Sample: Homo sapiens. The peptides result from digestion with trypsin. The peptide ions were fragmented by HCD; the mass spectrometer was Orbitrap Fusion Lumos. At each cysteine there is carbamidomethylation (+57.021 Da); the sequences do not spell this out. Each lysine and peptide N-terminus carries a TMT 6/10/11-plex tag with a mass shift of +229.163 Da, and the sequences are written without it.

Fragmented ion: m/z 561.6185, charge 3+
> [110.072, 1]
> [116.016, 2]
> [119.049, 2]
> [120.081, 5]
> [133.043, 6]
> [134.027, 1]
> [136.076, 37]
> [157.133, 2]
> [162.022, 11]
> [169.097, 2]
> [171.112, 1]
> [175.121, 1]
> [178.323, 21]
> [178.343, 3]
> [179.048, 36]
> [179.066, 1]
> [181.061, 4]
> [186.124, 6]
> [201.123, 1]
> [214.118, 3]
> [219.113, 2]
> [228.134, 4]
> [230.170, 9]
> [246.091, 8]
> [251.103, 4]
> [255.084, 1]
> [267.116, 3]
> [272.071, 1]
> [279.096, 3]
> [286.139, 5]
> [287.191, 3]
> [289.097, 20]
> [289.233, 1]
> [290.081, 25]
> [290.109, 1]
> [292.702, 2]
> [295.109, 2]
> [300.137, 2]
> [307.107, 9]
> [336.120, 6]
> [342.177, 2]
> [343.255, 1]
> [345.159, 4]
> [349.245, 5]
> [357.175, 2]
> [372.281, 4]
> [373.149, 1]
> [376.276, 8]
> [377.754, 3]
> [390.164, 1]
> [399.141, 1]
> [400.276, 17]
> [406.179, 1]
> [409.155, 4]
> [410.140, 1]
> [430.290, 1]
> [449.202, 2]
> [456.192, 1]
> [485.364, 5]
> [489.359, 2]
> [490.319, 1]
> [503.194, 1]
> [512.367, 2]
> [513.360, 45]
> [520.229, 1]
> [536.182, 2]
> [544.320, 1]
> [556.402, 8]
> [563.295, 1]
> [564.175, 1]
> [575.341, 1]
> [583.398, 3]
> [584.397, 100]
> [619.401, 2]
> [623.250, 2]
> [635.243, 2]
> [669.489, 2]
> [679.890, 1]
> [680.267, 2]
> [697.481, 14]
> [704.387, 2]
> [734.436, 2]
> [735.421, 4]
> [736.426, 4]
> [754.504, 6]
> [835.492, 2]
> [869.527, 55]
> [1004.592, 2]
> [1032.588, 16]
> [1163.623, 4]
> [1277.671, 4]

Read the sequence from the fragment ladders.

The neutral mass of the precursor (m/z 561.6185, 3+) is 1681.834 Da.

We read the y series from the C-terminus, starting from water plus a proton (19.018):
y1 179.048: +160.030 = C(+57.02)
y2 307.107: +128.059 = Q
y3 406.179: +99.072 = V
From the last y ion up to MH+: 1276.66 = unidentified residues

In the b series, reading runs from the N-terminus and begins at a proton (1.007):
b1 287.191: +286.184 = G with the terminal +229.16
b2 400.276: +113.085 = L/I
b3 513.360: +113.084 = L/I
b4 584.397: +71.037 = A
b5 697.481: +113.084 = L/I
b6 754.504: +57.023 = G
b7 869.527: +115.023 = D
b8 1032.588: +163.061 = Y
b9 1163.623: +131.035 = M
b10 1277.671: +114.048 = N
How far from the last b ion to MH+ minus water? 387.16 = unidentified residues

Answer: the peptide is GLLALGDYMNVQC, with calculated mass 1681.837 Da. The steps do not tell L from I, so the letters chosen there are not shown by the ladders.

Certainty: secure, 99%
Annotated peaks:
mz,ion
179.048,y1
307.107,y2
406.179,y3
287.191,b1
400.276,b2
513.360,b3
584.397,b4
697.481,b5
754.504,b6
869.527,b7
1032.588,b8
1163.623,b9
1277.671,b10
289.097,y2-H2O
290.081,y2-NH3
503.194,y4-NH3
372.281,a2
485.364,a3
556.402,a4
669.489,a5
1004.592,a8
171.112,internal LG
186.124,internal NV-CO
214.118,internal NV
228.134,internal VQ
246.091,internal MN
251.103,internal DY-CO
267.116,internal YM-CO
279.096,internal DY
286.139,internal LGD
295.109,internal YM
336.120,internal GDY
342.177,internal NVQ
345.159,internal MNV
357.175,internal ALGD
409.155,internal YMN
410.140,internal DYM
449.202,internal LGDY
133.043,imm C(cam)
136.076,imm Y
230.170,tag ion